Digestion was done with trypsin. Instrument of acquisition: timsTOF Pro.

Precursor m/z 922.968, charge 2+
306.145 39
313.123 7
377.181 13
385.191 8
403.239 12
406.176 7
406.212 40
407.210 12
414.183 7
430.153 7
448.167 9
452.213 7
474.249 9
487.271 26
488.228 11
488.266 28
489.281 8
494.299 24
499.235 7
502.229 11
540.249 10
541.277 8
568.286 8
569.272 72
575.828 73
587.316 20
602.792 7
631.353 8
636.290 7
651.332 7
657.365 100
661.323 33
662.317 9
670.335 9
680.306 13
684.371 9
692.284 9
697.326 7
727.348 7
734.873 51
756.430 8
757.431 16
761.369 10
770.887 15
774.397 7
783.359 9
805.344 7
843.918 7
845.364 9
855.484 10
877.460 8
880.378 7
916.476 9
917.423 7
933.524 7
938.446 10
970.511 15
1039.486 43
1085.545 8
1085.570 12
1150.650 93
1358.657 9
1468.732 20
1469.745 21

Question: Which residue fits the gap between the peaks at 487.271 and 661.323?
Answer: For a gap of 174.052, the match is cysteine (C) with propionamide, with residue mass 174.046.

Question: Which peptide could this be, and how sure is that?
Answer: SAFAPIC[+71.0371]NPVLC[+71.0371]PWGK (0.99)

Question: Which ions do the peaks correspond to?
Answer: 306.145 b3 | 377.181 b4 | 385.191 internal PIC[+71.0371] | 487.271 y4 | 499.235 internal PIC[+71.0371]N | 587.316 b6 | 661.323 y5 | 734.873 y12^2 | 761.369 b7 | 774.397 y6 | 843.918 y14^2 | 970.511 y8 | 1358.657 b12 | 1468.732 y12 | 1469.745 y12+i

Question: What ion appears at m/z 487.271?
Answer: Peak at m/z 487.271, assigned y4: the last 4 residues (PWGK), charge 1+.

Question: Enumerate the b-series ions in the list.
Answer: b3, b4, b6, b7 and b12.